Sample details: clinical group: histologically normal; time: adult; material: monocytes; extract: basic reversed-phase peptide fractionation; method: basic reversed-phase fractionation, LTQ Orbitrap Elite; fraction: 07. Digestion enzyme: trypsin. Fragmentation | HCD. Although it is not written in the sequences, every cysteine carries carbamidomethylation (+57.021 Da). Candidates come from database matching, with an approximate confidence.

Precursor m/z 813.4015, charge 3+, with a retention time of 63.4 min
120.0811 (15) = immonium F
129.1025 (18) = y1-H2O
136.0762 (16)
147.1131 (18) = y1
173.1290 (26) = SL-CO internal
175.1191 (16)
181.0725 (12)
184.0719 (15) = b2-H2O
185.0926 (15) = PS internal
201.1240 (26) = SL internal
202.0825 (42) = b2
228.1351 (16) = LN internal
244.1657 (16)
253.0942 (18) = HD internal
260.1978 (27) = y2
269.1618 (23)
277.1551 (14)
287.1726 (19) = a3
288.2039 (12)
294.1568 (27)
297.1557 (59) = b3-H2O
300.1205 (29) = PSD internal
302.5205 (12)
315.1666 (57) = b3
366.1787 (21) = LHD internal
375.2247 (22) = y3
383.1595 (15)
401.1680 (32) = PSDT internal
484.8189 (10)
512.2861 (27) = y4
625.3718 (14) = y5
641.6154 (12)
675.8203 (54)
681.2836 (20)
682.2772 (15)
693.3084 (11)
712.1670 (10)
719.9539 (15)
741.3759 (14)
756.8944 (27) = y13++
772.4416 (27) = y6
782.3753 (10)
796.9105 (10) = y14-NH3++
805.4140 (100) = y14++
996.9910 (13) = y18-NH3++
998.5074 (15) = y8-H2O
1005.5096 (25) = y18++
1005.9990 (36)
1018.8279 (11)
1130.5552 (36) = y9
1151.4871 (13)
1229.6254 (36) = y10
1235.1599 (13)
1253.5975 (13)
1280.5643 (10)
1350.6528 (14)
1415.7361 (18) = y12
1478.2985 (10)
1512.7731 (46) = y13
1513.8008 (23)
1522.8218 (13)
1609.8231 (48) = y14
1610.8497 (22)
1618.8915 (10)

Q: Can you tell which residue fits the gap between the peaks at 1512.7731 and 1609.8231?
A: They sit 97.0500 apart, and that matches proline (P) (residue mass 97.0528).

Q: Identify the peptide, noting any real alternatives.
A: (+43.01)-ASLNPSDTPPSVVNEDFLHDLK
Posterior probability: 99%
Could also be: -

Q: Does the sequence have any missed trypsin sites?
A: It has none.